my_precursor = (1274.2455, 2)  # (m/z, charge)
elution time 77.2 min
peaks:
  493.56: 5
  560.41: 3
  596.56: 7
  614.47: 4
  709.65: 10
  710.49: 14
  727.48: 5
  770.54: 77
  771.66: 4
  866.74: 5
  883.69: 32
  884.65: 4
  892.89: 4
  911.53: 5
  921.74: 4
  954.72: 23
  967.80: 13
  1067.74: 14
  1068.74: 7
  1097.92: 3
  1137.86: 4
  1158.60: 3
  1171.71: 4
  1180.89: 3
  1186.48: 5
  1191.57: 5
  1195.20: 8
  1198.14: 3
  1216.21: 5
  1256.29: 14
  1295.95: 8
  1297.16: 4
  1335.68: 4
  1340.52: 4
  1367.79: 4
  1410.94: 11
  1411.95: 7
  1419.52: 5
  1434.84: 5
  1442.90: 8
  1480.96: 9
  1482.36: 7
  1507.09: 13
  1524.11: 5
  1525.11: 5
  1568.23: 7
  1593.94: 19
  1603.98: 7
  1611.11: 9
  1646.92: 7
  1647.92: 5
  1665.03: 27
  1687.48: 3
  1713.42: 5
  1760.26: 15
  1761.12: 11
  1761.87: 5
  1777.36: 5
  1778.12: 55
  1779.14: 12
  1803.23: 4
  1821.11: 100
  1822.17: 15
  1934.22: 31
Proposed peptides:
#1 NWTLVLPLSLDDILALPINSVLK (prob. 99%)
Molecular formula: C120H199N27O33
Theoretical neutral mass: 2546.4724 Da
Intensity explained: 75%
Neutral mass: 2546.476 Da
Fragment matches:
y17	1821.11
y7	770.54
b16	1778.12
y8	883.69
y18	1934.22
b15	1665.03
y9	954.72
b14	1593.94
y17 isotope	1822.17
b6-NH3	710.49
y10	1067.74
y18++	967.80
b16 isotope	1779.14
y13	1410.94
b6-H2O	709.65
b13	1480.96
y15	1611.11
y12	1295.95
y13 isotope	1411.95
y10 isotope	1068.74
b15-H2O	1646.92
b5-H2O	596.56
b6	727.48
y14 isotope	1525.11
y14	1524.11
y8 isotope	884.65
y17-H2O	1803.23
b12	1367.79
b10	1137.86
b5	614.47
y7 isotope	771.66
y5	560.41
y11	1180.89

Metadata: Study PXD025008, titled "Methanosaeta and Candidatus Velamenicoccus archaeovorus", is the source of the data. Recorded for this sample: run type: fraction series; organism: Methanosaeta and Candidatus Velamenicoccus archaeovorus (enrichment culture); material: cells; medium: methanogenic medium with limonene as carbon source; extract: 10 000 S pellet (10kS cells); fraction: gel slice 04. The peptides result from digestion with trypsin. Setup: LTQ Orbitrap Velos, CID. Fragment tolerance: 0.5 m/z.